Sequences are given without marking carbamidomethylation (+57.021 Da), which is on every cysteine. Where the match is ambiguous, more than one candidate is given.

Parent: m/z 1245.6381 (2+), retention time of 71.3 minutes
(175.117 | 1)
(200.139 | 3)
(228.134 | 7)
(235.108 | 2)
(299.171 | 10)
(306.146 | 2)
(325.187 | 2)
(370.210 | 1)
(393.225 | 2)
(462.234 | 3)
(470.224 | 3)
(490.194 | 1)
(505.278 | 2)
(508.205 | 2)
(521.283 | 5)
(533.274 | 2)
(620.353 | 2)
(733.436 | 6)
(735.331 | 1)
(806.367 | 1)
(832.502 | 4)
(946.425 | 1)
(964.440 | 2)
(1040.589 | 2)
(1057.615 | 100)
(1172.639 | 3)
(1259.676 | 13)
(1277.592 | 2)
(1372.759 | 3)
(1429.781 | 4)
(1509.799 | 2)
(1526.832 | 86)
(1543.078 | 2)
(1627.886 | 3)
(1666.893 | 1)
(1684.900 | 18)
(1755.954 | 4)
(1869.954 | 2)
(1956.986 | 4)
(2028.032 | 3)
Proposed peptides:
1. NIAYASDAGTPGISDPGAVLVQFAR: confident
Modified residues: none | Chemical formula: C110H172N30O36 | Share of listed intensity explained: 95% | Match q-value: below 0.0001
Fragment ions: 1057.615 (y10) | 1526.832 (y15) | 1684.900 (y17) | 1259.676 (y12) | 299.171 (b3) | 228.134 (b2) | 733.436 (y6) | 521.283 (y4) | 1429.781 (y14) | 1755.954 (y18) | 832.502 (y7) | 462.234 (b4) | 470.224 (int(PGISD)) | 200.139 (a2) | 1172.639 (y11) | 1372.759 (y13) | 1627.886 (y16) | 533.274 (b5) | 393.225 (y3) | 620.353 (y5) | 1040.589 (y10-NH3) | 964.440 (b10) | 505.278 (a5) | 235.108 (int(AY)) | 1509.799 (y15-NH3) | 306.146 (int(AYA)) | 325.187 (int(PGAV)) | 1666.893 (y17-H2O) | 175.117 (y1) | 946.425 (b10-H2O) | 806.367 (b8) | 735.331 (b7)

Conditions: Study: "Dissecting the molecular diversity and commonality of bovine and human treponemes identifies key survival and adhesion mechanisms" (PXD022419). Conditions of this sample: organism: Treponema phagedenis; material: cell pellet. Proteolysis was carried out with trypsin. Instrument used: Q Exactive.